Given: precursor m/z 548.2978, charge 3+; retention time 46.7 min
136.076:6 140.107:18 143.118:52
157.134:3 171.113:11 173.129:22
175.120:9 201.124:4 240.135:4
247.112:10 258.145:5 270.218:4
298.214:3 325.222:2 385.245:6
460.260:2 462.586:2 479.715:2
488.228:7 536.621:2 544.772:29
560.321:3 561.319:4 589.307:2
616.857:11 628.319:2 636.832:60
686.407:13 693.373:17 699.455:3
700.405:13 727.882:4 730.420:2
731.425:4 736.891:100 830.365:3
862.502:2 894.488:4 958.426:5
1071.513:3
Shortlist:
#1 GISIK(+56.03)LQEEERER [90%]
Modifications: propionylation on K5; Molecular formula: C69H119N21O25; Calculated mass: 1641.8686 Da; Error: +1.8 ppm; Matched intensity: 78%; Backbone bonds with an ion: 8 of 12; Precursor neutral mass: 1641.872 Da; Order not shown by the fragments: G1-I2, Q7-E9, R11-E12
Ion assignments:
143.118,a(2)
171.113,b(2)
173.129,int. IS-CO
175.120,y(1)
201.124,int. IS
240.135,b(3)-H2O
258.145,b(3)
270.218,int. IK(+56.03)-CO
298.214,int. IK(+56.03)
385.245,int. SIK(+56.03)
460.260,y(3)
462.586,y(10)+++
479.715,y(7)-NH3++
488.228,y(7)++
544.772,y(8)++
589.307,y(4)
628.319,y(9)-NH3++
636.832,y(9)++
693.373,y(10)++
727.882,y(11)-H2O++
736.891,y(11)++
830.365,y(6)-NH3
958.426,y(7)-NH3
1071.513,y(8)-NH3

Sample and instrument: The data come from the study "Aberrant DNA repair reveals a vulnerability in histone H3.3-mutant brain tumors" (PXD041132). The sample derives from Homo sapiens. Sample conditions: strain: U2OS; material: cells (histone gel bands from total extract). The protein sample was treated with trypsin for digestion. Spectra from Q Exactive HF, fragmentation method HCD.